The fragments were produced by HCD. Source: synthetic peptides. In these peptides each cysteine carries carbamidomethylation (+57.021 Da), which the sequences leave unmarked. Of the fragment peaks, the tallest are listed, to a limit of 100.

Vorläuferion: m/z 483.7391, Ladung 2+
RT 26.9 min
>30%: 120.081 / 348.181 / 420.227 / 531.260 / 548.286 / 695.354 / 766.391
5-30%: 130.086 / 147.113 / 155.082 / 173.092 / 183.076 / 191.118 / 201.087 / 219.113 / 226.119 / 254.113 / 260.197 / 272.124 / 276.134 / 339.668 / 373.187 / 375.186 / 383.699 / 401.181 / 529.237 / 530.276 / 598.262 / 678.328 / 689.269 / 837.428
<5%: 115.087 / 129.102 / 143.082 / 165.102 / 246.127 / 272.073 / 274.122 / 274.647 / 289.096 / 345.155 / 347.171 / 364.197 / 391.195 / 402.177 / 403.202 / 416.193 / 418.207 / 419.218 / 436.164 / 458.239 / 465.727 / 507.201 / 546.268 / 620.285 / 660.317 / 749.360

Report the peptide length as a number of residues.
Number of residues: 8.

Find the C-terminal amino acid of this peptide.
Lysine (K).

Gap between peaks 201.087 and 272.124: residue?
The match is alanine (A): gap 71.037, residue mass 71.037.

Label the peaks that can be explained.
147.11 (y1) | 260.20 (y2) | 420.23 (y3) | 548.29 (y4) | 274.65 (y4++) | 695.35 (y5) | 348.18 (y5++) | 766.39 (y6) | 383.70 (y6++) | 837.43 (y7) | 419.22 (y7++) | 201.09 (b2) | 272.12 (b3) | 129.10 (y1-H2O) | 130.09 (y1-NH3) | 403.20 (y3-NH3) | 530.28 (y4-H2O) | 531.26 (y4-NH3) | 678.33 (y5-NH3) | 339.67 (y5-NH3++) | 749.36 (y6-NH3) | 375.19 (y6-NH3++) | 183.08 (b2-H2O) | 254.11 (b3-H2O) | 401.18 (b4-H2O) | 529.24 (b5-H2O) | 689.27 (b6-H2O) | 173.09 (a2) | 115.09 (int AA-CO) | 143.08 (int AA) | 191.12 (int AF-CO) | 219.11 (int AF) | 246.13 (int CI-CO) | 274.12 (int CI) | 276.13 (int FQ) | 289.10 (int QC) | 347.17 (int AFQ) | 418.21 (int AAFQ) | 436.16 (int FQC) | 507.20 (int AFQC) | 120.08 (imm F)

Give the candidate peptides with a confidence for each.
EAAFQCIK, 99%

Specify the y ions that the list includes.
y1, y2, y3, y4, y5, y6 and y7.

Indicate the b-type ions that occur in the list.
b2 and b3.

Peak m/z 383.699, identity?
Ion y6++ is the peak at m/z 383.699: the last 6 residues (AFQCIK), charge 2+.

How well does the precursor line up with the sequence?
That is an error of -0.4 ppm, since the calculated m/z is 483.7393.